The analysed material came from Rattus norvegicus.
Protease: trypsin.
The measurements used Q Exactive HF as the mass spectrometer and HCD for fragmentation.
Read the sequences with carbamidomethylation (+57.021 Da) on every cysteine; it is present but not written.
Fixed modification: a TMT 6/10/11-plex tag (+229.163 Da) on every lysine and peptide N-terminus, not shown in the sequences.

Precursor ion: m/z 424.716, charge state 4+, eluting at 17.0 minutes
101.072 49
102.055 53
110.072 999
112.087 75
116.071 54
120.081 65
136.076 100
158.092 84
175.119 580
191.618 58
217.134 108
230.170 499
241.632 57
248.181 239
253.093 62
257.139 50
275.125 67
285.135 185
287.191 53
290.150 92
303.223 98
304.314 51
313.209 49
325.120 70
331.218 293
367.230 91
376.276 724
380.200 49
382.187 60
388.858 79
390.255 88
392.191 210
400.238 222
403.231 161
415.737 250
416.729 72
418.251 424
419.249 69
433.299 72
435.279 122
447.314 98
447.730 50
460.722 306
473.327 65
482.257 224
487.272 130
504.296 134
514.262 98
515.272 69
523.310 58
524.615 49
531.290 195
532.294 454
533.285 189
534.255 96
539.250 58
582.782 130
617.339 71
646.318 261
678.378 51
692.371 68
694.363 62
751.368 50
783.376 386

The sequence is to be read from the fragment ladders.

The precursor at m/z 424.716 with charge 4+ has a neutral mass of 1694.835 Da.

From a start of water plus a proton (19.018), the y ions read from the C-terminal end:
y1 175.119: +156.101 = R
y2 290.150: +115.031 = D
y3 403.231: +113.081 = L/I
y4 531.290: +128.059 = Q
y5 646.318: +115.028 = D
y6 783.376: +137.058 = H
MH+ minus the last y ion: 912.47 = an open gap

b series read N-terminus first; origin at a proton (1.007):
b1 331.218: +330.211 = T with the terminal +229.16
b2 418.251: +87.033 = S
b3 532.294: +114.043 = N

b 532.294 plus y 783.376 differs from the neutral mass plus two protons by 381.18 = an open gap

Reading, N- to C-terminus: TSN[gap 381.18]HDQLDR (unresolved stretches are given as masses). Read L as L or I.

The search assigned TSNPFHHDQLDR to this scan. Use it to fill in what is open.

PFH accounts for the 381.18 gap (calc. 381.180).
Calculated mass 1694.833 Da; observed 1694.835 Da.

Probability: 99%
Ion assignments:
ion	m/z
imm Q	101.07
imm H	110.07
imm R-NH3	112.09
imm F	120.08
y1-NH3	158.09
y1	175.12
tag ion	230.17
internal-HD	253.09
internal-FH-CO	257.14
internal-HH	275.13
internal-FH	285.14
y2	290.15
a1	303.22
b1	331.22
internal-PFH	382.19
y9+++	388.86
a2	390.26
y6++	392.19
b2-H2O	400.24
y3	403.23
b2	418.25
y7++	460.72
a3	504.30
y4-NH3	514.26
b3-NH3	515.27
y4	531.29
b3	532.29
y8++	534.26
y9++	582.78
y5	646.32
y6	783.38